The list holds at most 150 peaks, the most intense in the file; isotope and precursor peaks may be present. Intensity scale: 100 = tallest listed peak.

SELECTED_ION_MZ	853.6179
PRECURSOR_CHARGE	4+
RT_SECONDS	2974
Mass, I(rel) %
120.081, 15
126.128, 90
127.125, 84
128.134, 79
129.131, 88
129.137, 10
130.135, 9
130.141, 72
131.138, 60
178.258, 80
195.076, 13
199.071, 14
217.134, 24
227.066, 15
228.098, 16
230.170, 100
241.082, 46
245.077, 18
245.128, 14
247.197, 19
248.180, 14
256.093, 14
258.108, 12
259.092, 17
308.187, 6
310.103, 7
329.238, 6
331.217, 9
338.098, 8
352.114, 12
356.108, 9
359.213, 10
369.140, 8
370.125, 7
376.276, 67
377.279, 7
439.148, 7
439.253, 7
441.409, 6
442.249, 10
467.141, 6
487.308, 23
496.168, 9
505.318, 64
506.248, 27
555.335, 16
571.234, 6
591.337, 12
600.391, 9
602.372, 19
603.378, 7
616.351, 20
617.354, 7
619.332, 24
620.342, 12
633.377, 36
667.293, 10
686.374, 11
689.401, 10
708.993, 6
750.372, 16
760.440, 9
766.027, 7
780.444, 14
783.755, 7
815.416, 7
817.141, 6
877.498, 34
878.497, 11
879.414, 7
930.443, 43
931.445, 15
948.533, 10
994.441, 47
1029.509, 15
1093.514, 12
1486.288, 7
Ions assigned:
y1 376.276
y2 505.318
y3 633.377
y4 780.444
y5 877.498
y5^2 439.253
y6 948.533
b1 359.213
b2 506.248
b3 619.332
b4 750.372
b5 879.414
b6 994.441
b7 1093.514
y2-H2O 487.308
y3-NH3 616.351
y3-H2O^2 308.187
b2-CH4SO 442.249
b3-CH4SO 555.335
b4-CH4SO 686.374
b5-CH4SO 815.416
b6-CH4SO 930.443
b7-CH4SO 1029.509
a1 331.217
a3 591.337
Imm-F 120.081
cleaved tag 230.170
tag reporter 126.128
tag reporter 127.125
tag reporter 128.134
tag reporter 129.131
tag reporter 129.137
tag reporter 130.135
tag reporter 130.141
tag reporter 131.138
y1 isotope 377.279
y3-NH3 isotope 617.354
y5 isotope 878.497
b6-CH4SO isotope 931.445
Call: (tmt)-EM(ox)LMEDVGS(ph)EEEQEEEDEAPFQEK(tmt)
Est. probability: 99%
Not ruled out: none found
Modified residues: a TMT 6/10/11-plex tag on the N-terminus, oxidation on M2, phosphorylation on S9 and a TMT 6/10/11-plex tag on K24; Molecular formula: C133[13C]8H218N29[15N]2O60PS2; Monoisotopic mass: 3410.4348 Da; Error: +2.2 ppm; Matched intensity: 70%; Backbone bonds with an ion: 13 of 23; Observed mass: 3410.442 Da; Order not fixed by the main ion series: G8-E18

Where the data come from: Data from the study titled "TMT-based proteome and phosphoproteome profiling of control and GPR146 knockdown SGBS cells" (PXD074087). Source organism: Homo sapiens. Urea lysis, TCEP/chloroacetamide, Lys-C/trypsin digestion, HLB desalting; TiO2 phosphopeptide enrichment; TMT6plex labelling, pooling, high-pH RP fractionation; nLC1000 with 50 cm EasySpray C18, 70 min gradient, Orbitrap Fusion Lumos DDA positive mode, HCD. Experimental condition: strain: SGBS; material: preadipocyte cells; extract: TiO2-enriched phosphopeptides; multiplexed conditions: control and GPR146 knockdown, 3 replicates each. Digest: trypsin. MS/MS on Orbitrap Fusion Lumos, fragmentation by HCD.